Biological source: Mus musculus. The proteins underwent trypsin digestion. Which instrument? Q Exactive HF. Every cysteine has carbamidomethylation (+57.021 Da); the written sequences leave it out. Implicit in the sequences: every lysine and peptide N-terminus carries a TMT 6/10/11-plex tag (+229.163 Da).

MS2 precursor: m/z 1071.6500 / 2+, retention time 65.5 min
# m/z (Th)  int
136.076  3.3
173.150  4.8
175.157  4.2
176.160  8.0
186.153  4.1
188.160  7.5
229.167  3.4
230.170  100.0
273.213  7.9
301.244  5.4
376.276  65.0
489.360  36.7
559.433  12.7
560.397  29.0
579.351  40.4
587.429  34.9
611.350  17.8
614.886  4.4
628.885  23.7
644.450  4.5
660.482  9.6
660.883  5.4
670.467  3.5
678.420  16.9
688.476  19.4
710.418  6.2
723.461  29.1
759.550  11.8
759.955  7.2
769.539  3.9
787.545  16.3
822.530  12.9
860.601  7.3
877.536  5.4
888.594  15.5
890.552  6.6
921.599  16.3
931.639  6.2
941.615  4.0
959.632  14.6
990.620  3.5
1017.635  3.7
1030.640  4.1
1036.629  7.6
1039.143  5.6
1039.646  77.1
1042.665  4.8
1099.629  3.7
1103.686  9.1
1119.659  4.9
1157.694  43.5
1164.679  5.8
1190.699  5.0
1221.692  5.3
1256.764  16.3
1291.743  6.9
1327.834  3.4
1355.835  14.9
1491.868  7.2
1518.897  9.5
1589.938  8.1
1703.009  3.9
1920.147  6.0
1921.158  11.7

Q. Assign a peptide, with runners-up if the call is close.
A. KTVTAM[+15.9949]DVVYALK, 0.99

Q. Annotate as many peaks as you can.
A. {"y1": 376.276, "y2": 489.360, "y3": 560.397, "y4": 723.461, "y5": 822.530, "y6": 921.599, "y7": 1036.629, "b1": 587.429, "b2": 688.476, "b3": 787.545, "b4": 888.594, "b5": 959.632, "b7": 1221.692, "b7++": 611.350, "b8++": 660.883, "b9++": 710.418, "y8-CH4SO": 1119.659, "y9-CH4SO": 1190.699, "y10-CH4SO": 1291.743, "y12-CH4SO": 1491.868, "b2-H2O": 670.467, "b3-H2O": 769.539, "b5-H2O": 941.615, "b6-CH4SO": 1042.665, "b7-CH4SO": 1157.694, "b8-CH4SO": 1256.764, "b9-CH4SO": 1355.835, "b10-CH4SO": 1518.897, "b11-CH4SO": 1589.938, "b12-CH4SO": 1703.009, "a1": 559.433, "a2": 660.482, "a3": 759.550, "a4": 860.601, "a5": 931.639, "parent-CH4SO++": 1039.646, "immonium Y": 136.076, "whole tag": 230.170}

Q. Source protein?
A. Histone H4 (H4c1, P62806), residues 80 to 92; it is shared, with other genes numbering 1.

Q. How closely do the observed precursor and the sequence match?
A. Expected m/z 1071.6442; deviation +5.4 ppm.

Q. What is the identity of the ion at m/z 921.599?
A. The ion observed at m/z 921.599 is y6. It represents the last 6 residues (VVYALK), charge 1+.